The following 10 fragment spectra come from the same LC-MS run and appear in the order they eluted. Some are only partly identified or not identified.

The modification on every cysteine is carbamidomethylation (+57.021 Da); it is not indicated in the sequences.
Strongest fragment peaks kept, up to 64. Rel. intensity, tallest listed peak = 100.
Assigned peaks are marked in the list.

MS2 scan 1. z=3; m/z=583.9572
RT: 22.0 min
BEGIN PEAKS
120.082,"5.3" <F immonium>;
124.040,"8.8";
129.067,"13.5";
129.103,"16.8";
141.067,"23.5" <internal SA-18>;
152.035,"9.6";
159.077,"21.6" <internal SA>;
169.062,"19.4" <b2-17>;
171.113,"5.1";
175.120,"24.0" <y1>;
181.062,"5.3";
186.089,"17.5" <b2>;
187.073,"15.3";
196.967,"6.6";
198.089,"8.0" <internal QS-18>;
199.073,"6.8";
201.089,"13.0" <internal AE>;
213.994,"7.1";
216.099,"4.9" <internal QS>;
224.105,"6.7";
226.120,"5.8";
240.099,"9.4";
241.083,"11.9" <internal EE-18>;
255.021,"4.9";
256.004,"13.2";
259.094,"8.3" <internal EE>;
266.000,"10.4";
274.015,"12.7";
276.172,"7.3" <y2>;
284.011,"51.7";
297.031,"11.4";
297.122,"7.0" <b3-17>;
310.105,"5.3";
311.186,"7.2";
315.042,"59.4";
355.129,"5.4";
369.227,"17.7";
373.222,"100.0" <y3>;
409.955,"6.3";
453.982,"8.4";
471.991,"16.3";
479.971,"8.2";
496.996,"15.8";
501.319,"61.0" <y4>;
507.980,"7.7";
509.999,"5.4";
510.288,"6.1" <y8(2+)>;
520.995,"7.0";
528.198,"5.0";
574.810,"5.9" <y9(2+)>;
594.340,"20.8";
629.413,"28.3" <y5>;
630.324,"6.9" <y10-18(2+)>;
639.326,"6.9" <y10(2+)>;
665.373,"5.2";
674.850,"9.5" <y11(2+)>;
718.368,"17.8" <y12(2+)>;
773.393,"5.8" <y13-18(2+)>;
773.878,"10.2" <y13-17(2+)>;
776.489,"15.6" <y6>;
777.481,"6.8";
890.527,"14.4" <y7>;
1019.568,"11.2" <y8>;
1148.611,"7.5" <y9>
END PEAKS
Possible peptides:
1) GQQSAEEENFKKPTR selected as M+1 | 65%
2) GQQ[Deamidated]SAEEENFKKPTR | 20%
3) another sequence or form | 15%

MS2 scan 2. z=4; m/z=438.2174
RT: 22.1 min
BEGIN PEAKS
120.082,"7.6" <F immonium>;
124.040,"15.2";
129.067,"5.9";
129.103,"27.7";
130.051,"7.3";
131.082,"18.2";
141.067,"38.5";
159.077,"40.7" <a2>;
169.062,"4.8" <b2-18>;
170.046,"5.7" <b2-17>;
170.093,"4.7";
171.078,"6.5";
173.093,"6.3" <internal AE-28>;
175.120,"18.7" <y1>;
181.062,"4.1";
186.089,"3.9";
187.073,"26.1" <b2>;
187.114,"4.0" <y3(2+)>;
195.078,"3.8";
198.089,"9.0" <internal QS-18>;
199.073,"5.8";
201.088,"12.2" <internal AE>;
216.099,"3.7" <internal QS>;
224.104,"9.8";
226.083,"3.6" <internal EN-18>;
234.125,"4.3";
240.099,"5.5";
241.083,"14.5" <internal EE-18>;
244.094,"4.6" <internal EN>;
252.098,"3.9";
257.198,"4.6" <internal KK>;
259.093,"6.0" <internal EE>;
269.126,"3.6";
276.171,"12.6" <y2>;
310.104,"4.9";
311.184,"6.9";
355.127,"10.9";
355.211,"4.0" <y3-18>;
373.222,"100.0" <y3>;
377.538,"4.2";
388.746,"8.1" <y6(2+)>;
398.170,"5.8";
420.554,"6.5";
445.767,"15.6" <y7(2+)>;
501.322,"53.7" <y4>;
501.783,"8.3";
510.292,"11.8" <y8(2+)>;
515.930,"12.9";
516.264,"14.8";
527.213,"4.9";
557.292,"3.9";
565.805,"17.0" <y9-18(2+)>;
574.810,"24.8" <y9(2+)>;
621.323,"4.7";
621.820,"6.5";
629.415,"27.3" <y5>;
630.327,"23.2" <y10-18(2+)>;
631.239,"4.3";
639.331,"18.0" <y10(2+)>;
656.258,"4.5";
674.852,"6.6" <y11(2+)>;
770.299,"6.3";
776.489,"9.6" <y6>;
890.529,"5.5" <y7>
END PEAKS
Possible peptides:
1) GQ[Deamidated]QSAEEENFKKPTR | 80%
2) GQQ[Deamidated]SAEEENFKKPTR | 20%
The fragments leave the site open.

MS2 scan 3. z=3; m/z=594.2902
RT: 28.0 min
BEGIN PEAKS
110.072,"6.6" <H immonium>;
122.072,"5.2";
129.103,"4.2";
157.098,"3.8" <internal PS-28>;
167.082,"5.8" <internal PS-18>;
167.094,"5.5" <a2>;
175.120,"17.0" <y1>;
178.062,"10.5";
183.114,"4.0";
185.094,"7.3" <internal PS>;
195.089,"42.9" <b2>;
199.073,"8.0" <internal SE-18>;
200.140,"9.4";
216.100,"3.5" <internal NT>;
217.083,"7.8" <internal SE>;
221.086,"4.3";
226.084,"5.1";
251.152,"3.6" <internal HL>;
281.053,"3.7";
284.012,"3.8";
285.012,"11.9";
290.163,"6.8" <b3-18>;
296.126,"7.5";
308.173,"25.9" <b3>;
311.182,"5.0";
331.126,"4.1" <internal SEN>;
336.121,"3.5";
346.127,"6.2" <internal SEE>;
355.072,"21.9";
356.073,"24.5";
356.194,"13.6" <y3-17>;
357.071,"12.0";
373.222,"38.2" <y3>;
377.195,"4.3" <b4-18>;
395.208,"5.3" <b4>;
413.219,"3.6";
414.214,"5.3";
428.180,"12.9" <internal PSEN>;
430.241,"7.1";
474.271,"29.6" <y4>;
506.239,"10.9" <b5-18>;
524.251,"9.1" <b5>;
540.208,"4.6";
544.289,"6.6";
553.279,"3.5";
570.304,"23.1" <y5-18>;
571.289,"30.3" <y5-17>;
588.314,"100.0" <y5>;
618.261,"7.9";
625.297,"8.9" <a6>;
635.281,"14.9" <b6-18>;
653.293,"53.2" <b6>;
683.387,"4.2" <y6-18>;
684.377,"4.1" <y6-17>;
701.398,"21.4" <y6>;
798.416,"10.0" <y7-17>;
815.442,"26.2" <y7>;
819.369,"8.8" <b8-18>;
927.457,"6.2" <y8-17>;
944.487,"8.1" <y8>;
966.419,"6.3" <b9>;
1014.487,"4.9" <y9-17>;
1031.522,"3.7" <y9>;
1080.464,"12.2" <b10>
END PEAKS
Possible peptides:
1) GHLSEEPSENINTPTR | 99%

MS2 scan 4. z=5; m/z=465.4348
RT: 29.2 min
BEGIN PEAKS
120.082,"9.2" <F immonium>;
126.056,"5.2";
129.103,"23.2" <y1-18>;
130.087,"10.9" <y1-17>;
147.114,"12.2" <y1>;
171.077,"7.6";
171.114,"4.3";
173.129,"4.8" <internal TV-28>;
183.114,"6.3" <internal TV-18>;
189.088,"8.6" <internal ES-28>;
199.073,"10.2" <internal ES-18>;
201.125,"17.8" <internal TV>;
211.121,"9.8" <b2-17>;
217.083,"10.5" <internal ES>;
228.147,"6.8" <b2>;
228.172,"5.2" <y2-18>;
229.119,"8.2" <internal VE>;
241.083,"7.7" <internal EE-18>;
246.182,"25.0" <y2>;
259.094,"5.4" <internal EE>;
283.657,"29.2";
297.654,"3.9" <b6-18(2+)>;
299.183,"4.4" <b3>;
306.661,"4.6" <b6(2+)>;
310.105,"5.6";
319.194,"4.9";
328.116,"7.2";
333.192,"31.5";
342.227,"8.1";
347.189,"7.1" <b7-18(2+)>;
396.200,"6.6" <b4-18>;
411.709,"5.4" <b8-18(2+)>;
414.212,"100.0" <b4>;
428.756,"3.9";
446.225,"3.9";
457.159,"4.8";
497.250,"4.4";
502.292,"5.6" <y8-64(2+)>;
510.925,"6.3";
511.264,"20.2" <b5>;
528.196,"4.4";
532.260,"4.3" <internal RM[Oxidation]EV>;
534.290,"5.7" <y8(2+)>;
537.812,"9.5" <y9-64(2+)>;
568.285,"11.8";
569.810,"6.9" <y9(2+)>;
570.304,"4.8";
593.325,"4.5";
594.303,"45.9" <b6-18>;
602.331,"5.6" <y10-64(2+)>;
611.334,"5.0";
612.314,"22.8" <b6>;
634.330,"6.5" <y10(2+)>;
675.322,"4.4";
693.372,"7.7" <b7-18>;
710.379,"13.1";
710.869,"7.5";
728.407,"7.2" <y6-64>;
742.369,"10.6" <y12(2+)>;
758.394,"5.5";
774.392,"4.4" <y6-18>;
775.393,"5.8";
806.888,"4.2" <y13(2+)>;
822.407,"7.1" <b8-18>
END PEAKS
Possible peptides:
1) ARADPTVESEEAFKNRM[Oxidation]EVK | 99%

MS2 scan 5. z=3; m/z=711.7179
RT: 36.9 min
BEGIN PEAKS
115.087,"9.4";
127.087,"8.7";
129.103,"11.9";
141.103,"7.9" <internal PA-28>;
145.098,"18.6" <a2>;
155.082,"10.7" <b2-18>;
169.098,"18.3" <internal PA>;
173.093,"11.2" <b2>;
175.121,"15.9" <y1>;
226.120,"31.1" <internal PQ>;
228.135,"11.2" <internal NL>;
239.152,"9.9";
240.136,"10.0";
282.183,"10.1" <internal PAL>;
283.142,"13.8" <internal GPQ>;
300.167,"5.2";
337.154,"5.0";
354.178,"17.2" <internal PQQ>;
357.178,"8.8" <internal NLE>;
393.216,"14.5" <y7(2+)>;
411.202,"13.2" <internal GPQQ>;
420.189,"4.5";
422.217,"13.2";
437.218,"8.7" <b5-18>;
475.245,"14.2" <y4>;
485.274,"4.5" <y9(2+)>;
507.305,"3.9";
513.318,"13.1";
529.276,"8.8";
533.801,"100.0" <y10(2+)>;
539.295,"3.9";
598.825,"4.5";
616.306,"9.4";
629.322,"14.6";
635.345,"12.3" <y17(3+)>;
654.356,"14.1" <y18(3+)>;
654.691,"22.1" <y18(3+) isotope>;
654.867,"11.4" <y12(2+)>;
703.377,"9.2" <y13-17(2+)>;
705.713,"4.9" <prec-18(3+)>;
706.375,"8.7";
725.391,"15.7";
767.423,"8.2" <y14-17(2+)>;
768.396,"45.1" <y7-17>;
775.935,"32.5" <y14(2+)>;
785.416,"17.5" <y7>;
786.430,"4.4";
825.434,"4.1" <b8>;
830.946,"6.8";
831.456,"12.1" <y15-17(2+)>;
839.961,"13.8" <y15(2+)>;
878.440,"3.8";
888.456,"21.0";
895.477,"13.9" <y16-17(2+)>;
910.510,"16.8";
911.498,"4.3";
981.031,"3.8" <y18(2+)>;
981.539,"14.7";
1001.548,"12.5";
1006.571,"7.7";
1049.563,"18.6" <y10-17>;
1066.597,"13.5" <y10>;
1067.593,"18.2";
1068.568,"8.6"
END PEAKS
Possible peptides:
1) TAGPQQKNLEPALPGRWGGR | 90%

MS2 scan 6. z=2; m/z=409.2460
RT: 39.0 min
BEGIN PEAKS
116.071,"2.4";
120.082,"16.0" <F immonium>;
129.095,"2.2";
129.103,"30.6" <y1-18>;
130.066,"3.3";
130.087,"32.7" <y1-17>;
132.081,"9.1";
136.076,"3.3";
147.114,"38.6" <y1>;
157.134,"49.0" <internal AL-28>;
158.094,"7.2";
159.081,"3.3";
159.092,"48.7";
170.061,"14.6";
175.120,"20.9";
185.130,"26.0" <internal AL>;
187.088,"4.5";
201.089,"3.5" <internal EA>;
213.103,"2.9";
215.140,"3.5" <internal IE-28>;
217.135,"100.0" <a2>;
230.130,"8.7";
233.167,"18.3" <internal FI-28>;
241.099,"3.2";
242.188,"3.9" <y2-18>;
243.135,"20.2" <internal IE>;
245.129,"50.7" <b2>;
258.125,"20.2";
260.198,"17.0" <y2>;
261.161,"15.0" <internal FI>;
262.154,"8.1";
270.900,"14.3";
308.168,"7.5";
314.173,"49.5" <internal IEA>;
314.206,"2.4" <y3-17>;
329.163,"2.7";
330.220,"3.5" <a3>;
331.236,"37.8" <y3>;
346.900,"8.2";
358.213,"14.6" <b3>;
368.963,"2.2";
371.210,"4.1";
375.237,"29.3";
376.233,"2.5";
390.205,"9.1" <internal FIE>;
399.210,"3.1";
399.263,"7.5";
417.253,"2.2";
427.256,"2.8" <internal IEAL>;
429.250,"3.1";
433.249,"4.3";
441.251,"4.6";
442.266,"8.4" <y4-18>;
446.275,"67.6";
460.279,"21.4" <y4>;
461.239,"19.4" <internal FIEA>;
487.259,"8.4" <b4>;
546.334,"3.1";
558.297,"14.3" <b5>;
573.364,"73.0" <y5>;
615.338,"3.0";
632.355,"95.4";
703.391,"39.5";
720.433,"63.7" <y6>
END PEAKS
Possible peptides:
1) PFIEALK | 99%

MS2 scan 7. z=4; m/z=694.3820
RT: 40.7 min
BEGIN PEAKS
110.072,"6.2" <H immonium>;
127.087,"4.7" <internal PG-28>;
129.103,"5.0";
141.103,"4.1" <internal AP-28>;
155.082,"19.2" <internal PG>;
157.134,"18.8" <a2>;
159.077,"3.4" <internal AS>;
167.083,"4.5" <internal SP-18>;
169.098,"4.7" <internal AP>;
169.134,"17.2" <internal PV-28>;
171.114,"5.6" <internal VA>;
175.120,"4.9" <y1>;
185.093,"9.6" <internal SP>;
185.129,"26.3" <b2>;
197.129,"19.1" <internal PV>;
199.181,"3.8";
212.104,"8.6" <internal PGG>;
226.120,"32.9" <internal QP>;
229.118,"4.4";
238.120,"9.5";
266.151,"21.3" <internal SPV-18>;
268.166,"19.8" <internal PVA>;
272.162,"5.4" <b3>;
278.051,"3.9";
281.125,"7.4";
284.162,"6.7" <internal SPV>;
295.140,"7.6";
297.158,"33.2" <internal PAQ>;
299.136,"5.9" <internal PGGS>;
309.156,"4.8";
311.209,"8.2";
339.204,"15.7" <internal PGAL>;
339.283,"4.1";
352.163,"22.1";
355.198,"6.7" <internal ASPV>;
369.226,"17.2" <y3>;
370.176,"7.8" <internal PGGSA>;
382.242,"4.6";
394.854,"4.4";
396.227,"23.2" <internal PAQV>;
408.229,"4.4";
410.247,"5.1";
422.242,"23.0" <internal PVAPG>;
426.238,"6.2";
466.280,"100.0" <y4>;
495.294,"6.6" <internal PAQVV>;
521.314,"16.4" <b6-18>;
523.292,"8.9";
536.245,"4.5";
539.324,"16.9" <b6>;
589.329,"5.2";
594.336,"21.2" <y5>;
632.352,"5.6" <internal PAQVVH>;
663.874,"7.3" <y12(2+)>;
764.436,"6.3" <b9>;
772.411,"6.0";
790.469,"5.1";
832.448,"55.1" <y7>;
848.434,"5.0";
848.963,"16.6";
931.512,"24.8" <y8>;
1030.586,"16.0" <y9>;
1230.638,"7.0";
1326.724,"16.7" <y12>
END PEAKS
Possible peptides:
1) LASPVAPGALTTPGGSAPAQVVHTQPPPR | 90%

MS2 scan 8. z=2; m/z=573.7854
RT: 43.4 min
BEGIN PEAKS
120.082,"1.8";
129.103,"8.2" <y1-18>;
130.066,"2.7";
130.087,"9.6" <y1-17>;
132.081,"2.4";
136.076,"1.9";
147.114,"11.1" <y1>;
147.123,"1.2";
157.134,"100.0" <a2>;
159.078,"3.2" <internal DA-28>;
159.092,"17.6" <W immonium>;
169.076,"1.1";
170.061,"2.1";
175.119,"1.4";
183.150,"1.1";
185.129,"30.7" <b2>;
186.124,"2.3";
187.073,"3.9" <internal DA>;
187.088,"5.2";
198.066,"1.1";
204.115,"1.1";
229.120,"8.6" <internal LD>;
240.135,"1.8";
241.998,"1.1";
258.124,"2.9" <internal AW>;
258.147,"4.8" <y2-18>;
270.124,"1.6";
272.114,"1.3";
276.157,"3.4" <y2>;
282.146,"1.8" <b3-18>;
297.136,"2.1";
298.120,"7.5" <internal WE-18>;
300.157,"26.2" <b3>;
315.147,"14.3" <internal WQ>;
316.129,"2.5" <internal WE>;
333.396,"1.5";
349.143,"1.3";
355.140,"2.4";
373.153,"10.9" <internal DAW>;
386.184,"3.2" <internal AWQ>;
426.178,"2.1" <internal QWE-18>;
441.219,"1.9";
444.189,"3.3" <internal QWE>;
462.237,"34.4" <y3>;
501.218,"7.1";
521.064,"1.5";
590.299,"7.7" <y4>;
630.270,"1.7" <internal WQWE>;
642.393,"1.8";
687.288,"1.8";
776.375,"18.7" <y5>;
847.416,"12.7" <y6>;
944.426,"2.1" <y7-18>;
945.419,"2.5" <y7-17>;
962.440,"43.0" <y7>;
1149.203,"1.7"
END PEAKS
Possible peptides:
1) ALDAWQWEK | 99%

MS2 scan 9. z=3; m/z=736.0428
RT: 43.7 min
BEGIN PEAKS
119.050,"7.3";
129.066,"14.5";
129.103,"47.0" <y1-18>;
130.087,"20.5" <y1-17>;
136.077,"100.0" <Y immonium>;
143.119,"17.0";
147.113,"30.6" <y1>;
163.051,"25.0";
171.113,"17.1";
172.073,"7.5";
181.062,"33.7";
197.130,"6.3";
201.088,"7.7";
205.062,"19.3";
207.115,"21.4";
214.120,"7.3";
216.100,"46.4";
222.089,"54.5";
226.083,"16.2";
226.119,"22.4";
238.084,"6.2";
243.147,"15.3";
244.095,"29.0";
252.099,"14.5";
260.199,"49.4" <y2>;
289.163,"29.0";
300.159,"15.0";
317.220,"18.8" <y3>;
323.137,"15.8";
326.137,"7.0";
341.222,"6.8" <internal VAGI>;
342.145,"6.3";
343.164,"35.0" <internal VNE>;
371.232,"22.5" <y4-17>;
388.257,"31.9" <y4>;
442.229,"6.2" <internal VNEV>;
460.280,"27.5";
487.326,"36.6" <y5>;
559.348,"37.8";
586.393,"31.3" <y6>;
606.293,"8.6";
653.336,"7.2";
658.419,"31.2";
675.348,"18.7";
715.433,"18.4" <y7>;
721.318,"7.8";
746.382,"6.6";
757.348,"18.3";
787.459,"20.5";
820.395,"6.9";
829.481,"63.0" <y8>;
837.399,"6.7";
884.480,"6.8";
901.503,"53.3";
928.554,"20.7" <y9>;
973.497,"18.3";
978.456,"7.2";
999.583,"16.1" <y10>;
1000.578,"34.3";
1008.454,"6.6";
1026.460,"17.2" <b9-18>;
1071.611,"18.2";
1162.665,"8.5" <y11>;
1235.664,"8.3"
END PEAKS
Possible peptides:
1) [Acetyl]-SRGNTDNKEYAVNEVVAGIK | 98%

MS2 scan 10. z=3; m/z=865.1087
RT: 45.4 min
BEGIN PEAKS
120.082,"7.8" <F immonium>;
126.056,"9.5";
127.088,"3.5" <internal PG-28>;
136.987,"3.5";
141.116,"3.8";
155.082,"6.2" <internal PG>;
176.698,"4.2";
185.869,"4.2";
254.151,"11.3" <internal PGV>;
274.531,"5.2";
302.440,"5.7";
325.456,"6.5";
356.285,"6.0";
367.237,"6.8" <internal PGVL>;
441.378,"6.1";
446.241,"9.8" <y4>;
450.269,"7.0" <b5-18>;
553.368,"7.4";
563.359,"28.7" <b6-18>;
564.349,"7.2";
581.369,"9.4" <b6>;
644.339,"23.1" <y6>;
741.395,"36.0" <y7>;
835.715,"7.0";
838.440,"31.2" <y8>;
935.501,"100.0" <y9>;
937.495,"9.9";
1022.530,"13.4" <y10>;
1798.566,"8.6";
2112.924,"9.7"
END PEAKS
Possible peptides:
1) TPGVLLPGAGGAAGFGM[Oxidation]TSPPPPTSPSR | 90%

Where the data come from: The sample originates from Homo sapiens. Digestion of the proteins employed trypsin. Fragmentation mode: HCD.